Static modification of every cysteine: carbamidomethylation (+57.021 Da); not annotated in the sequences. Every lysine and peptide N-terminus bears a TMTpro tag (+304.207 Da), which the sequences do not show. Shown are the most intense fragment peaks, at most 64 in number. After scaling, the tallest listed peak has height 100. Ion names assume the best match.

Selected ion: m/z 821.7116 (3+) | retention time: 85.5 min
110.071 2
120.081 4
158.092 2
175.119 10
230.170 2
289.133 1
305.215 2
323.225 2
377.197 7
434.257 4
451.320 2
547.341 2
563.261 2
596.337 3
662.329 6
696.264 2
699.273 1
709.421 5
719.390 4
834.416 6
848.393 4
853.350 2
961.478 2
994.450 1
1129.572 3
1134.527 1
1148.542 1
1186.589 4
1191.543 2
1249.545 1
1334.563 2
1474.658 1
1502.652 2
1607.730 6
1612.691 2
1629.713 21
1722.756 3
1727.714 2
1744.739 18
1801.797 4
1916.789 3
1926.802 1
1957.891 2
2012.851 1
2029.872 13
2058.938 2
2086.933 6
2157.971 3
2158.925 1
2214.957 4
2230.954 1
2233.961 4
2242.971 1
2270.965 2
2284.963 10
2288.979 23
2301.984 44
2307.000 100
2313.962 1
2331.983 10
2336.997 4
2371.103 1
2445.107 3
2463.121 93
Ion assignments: no ion series assigned
Shortlist: no peptide assigned
Measured neutral mass: 2462.113 Da

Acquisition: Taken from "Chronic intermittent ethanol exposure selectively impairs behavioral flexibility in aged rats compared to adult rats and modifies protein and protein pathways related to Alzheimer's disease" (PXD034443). Derived from Rattus norvegicus. Sample details: material: hippocampus; time: young adult (8 weeks old at start); tmt mix: ethanol gavage and water gavage rats; fraction: 12. For digestion, trypsin was used. Data acquired on Q Exactive HF.